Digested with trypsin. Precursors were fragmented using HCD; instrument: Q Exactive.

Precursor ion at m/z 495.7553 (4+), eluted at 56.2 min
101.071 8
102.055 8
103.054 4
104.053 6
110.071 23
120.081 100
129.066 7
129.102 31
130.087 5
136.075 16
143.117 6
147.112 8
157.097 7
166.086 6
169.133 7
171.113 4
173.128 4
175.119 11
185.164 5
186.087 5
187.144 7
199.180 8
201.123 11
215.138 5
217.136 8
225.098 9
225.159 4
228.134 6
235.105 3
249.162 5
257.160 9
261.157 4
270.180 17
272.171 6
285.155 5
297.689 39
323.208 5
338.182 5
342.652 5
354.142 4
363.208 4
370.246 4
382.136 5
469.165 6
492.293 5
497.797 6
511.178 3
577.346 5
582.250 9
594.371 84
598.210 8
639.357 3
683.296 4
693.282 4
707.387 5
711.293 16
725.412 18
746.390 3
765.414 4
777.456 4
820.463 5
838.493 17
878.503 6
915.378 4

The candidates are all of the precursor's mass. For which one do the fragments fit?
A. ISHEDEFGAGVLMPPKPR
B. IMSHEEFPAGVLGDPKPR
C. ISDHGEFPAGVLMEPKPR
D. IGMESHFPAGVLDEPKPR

Select A (ISHEDEFGAGVLMPPKPR).

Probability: 0.99
Marked peaks: 101.071: int(GA-CO), 102.055: Imm-E, 104.053: Imm-M, 110.071: Imm-H, 120.081: Imm-F, 129.066: int(GA), 129.102: int(GV-CO), 157.097: int(GV), 173.128: a2, 175.119: y1, 186.087: int(GAG), 201.123: b2, 225.098: int(SH), 228.134: int(AGV), 249.162: y4++, 270.180: int(GVL), 272.171: y2, 285.155: int(GAGV), 297.689: y5++, 323.208: int(PPK), 338.182: b3, 354.142: int(SHE), 363.208: y6++, 382.136: int(HED), 469.165: int(SHED), 497.797: y9++, 511.178: int(HEDE), 577.346: y5-NH3, 582.250: b5, 594.371: y5, 683.296: a6, 693.282: b6-H2O, 711.293: b6, 725.412: y6, 838.493: y7, 915.378: b8